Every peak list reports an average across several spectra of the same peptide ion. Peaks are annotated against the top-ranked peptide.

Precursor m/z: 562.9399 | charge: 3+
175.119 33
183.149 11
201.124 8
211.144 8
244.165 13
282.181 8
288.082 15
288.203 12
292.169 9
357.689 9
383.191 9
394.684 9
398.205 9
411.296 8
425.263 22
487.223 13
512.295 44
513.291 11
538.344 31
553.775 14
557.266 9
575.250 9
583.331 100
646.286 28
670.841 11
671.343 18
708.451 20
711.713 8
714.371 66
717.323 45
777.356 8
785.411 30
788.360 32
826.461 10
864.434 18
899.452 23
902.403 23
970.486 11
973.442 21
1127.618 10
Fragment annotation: 175.119 y1, 288.203 y2, 292.169 y5^2, 357.689 y6^2, 394.684 b8^2, 425.263 y3, 487.223 b10^2, 512.295 y4, 513.291 y4 13C, 557.266 precursor-NH3^3, 575.250 b5, 583.331 y5, 646.286 b6, 714.371 y6, 717.323 b7, 785.411 y7, 788.360 b8, 899.452 y8, 902.403 b9, 970.486 y9, 973.442 b10
Proposed sequence: KAEDMAAANAMASHLR, 99%
Modifications: none
Source protein: Cysteine--tRNA ligase (cysS, P21888)

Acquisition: organism=Escherichia coli. Peptide fragmentation: HCD.